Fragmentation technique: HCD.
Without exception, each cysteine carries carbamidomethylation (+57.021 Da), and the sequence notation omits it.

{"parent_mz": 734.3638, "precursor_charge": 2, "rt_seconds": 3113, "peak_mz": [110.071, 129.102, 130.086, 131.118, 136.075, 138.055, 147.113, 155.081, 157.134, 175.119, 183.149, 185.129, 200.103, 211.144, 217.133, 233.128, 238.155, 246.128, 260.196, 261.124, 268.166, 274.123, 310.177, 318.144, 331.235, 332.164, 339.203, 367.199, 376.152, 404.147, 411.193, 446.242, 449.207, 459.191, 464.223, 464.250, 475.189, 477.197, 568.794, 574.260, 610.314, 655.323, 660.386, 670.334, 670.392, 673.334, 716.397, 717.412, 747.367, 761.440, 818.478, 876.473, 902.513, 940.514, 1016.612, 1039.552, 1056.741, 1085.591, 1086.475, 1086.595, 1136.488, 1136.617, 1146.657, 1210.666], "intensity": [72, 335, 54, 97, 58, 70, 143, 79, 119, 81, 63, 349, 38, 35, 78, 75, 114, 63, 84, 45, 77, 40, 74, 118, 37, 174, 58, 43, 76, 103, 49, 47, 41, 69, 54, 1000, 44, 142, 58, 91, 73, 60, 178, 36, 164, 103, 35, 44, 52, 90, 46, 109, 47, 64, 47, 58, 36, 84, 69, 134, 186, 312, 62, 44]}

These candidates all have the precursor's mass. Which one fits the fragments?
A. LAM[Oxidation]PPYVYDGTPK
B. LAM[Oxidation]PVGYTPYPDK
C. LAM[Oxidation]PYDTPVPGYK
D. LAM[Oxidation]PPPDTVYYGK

Result: C, LAM[Oxidation]PYDTPVPGYK. Looking at matched b and y ions, we get 4 for A, 4 for B, 7 for C and 5 for D.

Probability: 0.99
Interpreted peaks:
ion	m/z
y1-H2O	129.10
y1-NH3	130.09
imm Y	136.08
y1	147.11
a2	157.13
b2	185.13
b3-CH4SO	268.17
y2	310.18
int. PGY	318.14
b3	332.16
y3	367.20
int. PYD	376.15
y4-H2O	446.24
y4	464.25
int. PYDT	477.20
y10^2+	568.79